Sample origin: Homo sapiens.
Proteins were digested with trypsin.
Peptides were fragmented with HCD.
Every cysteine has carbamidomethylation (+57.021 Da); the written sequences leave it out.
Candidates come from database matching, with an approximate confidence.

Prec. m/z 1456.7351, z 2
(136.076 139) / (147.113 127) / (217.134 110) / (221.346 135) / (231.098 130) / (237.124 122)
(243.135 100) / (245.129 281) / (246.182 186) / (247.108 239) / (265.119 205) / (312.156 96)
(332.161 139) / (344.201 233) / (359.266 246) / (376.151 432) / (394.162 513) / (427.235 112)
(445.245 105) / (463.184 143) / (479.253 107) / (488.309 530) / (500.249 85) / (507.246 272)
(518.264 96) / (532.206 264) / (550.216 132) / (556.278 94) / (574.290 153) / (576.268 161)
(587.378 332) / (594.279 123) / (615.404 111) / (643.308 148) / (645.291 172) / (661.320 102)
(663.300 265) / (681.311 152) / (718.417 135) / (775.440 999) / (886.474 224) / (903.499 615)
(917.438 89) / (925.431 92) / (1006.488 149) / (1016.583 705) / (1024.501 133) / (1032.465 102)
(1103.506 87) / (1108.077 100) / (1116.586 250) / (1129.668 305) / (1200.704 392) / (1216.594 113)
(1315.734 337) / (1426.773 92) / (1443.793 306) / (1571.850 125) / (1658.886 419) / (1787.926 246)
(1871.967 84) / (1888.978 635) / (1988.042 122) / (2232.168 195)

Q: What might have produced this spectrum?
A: YTELSSPFVTESQQDALLQGMVELVK
ID confidence: 0.99

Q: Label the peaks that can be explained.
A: 775.44 (y7); 1016.58 (y9); 1888.98 (y17); 903.50 (y8); 488.31 (y4); 394.16 (b3); 376.15 (b3-H2O); 1658.89 (y15); 1200.70 (y11); 1315.73 (y12); 587.38 (y5); 1443.79 (y13); 1129.67 (y10); 245.13 (int. PF); 507.25 (b4); 663.30 (b6-H2O); 1116.59 (y20^2+); 1787.93 (y16); 359.27 (y3); 247.11 (b2-H2O); 886.47 (y8-NH3); 265.12 (b2); 2232.17 (y20); 246.18 (y2); 576.27 (b5-H2O); 574.29 (int. PFVTE); 681.31 (b6); 1006.49 (b9-H2O); 136.08 (Imm-Y); 332.16 (int. SPF); 718.42 (y6); 1024.50 (b9); 231.10 (int. TE); 147.11 (y1); 1571.85 (y14); 594.28 (b5); 237.12 (a2); 1988.04 (y18); 217.13 (int. PF-CO); 479.25 (a4); 445.25 (int. PFVT); 661.32 (int. PFVTES); 243.14 (int. EL); 1108.08 (y20-NH3^2+); 925.43 (b8); 1426.77 (y13-NH3)

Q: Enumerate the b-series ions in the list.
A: b2, b3, b4, b5, b6, b8 and b9.

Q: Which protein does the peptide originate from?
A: Nesprin-2 (SYNE2, Q8WXH0), residues 4727 to 4752.

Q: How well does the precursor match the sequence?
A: Since the calculated m/z is 1456.7335, the error works out to +1.1 ppm.